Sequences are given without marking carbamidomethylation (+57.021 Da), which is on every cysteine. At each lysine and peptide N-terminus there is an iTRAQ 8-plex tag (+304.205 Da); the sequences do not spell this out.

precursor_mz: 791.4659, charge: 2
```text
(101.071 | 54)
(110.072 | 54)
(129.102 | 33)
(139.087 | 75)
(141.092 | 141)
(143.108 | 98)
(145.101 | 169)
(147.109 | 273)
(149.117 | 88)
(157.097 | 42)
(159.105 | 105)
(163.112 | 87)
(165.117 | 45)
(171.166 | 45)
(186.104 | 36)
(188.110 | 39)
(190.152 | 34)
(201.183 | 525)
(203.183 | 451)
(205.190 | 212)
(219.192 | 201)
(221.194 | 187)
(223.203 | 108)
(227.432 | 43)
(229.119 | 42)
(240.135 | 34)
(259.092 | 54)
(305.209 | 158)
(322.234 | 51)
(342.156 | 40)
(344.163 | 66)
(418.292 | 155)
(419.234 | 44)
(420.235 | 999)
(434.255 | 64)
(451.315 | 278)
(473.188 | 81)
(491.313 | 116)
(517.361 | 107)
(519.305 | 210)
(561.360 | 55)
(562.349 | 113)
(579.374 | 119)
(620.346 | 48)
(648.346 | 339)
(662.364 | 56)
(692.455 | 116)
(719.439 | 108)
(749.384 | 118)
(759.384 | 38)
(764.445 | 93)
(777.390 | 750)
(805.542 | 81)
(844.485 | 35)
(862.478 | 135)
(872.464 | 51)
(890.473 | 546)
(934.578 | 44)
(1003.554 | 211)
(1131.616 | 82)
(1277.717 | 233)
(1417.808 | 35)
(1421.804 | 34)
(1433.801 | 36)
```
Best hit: DVEELIQK
Match confidence: 0.99
PTMs: only the fixed ones; Chemical formula: C56[13C]14H120N16[15N]2O22; Calculated mass: 1580.9235 Da; Error: -3.9 ppm; Explained intensity: 51%; Bond coverage: 7 of 7; Taxon: Capra hircus; Order not fixed by the main ion series: none
Ions assigned: b1 420.235 | b4 777.390 | b5 890.473 | b3 648.346 | y1 451.315 | b6 1003.554 | b2 519.305 | whole tag 305.209 | a5 862.478 | y2 579.374 | a2 491.313 | y3 692.455 | y2-NH3 562.349 | b7 1131.616 | y4 805.542 | y2-H2O 561.360 | EE internal 259.092 | immonium Q 101.071 | b5-H2O 872.464 | a3 620.346 | y5 934.578 | VE internal 229.119 | b4-H2O 759.384

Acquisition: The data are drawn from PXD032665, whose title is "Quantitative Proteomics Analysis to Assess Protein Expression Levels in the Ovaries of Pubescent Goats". Material from Capra hircus was analysed. The sample: strain: Anhui white goat; material: ovary; itraq mix: prepubertal and pubertal ovaries. Digestion was done with trypsin. Analysis was carried out on Q Exactive HF.